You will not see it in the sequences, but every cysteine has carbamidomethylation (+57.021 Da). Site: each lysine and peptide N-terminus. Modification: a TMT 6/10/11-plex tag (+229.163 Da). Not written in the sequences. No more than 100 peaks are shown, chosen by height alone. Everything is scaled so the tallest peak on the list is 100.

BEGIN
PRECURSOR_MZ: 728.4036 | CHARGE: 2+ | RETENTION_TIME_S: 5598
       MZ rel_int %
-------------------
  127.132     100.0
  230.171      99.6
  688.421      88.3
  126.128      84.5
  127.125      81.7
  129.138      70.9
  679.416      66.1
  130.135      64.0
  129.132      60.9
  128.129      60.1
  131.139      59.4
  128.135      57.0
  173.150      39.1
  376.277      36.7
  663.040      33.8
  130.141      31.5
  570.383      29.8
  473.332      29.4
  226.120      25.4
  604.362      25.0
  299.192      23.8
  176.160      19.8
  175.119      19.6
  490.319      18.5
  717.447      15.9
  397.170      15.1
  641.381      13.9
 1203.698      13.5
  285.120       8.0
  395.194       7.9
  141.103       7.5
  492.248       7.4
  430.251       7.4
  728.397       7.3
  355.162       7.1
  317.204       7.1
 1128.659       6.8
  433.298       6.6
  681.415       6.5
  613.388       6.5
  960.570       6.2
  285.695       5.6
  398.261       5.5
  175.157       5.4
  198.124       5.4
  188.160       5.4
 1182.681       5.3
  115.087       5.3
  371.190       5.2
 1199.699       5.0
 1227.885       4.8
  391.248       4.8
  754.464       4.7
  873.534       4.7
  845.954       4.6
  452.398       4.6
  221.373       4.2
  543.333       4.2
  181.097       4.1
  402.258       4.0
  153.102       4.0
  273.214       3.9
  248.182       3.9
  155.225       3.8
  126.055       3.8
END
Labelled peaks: 126.128 (reporter), 127.125 (reporter), 127.132 (reporter), 128.129 (reporter), 128.135 (reporter), 129.132 (reporter), 129.138 (reporter), 130.135 (reporter), 130.141 (reporter), 131.139 (reporter), 230.171 (whole tag), 376.277 (y1), 397.170 (b1), 398.261 (b2-H3PO4), 433.298 (y2), 490.319 (y3), 604.362 (y4), 641.381 (b5-H3PO4), 679.416 (p-H3PO4++), 717.447 (y5), 754.464 (b6-H3PO4), 873.534 (y7), 960.570 (y8)
Candidate: S(ph)VSGVLNGGK - 0.99
Modified residues: phosphorylation on S1
Formula: C54[13C]8H109N14[15N]2O21P
Monoisotopic mass: 1454.7900 Da
Precursor error: +1.8 ppm
Explained intensity: 66%
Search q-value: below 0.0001
Observed mass: 1454.793 Da
Residues the ladder does not order: G4-V5

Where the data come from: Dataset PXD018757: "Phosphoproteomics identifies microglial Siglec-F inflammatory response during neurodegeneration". Species sampled: Mus musculus. Sample details: method: TMT labelled, phosphopeptide enrichment, LC-MS/MS. The digesting enzyme was trypsin. Dissociation method: HCD.